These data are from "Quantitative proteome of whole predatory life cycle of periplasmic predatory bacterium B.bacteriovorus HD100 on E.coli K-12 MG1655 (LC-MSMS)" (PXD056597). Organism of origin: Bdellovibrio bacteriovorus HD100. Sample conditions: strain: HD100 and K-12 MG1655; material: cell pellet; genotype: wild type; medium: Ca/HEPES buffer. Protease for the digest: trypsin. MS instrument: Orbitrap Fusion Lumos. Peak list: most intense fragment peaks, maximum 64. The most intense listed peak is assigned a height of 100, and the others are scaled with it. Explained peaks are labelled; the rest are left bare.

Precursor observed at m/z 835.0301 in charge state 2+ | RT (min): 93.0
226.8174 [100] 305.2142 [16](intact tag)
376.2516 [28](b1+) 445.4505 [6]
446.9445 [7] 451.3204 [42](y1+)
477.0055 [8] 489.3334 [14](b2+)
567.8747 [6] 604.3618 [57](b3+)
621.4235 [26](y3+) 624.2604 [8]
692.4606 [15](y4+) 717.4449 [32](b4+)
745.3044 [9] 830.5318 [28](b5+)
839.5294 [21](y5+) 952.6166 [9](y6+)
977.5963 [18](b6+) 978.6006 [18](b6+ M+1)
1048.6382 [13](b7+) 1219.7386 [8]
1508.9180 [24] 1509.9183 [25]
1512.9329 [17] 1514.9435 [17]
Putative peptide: [+304.2071]-AIDLIFAGLK[+304.2071] [0.99]
Modifications: a TMTpro tag on the N-terminus and a TMTpro tag on K10 | Molecular formula: C67[13C]14H135N13[15N]4O19 | Calculated mass: 1668.0471 Da | Mass error: -0.9 ppm | Cleavages seen: 8 of 9 | Protein match: Peptidase T (pepT, Q6MJ83) | Position in protein: 340-349 | Measured neutral mass: 1668.046 Da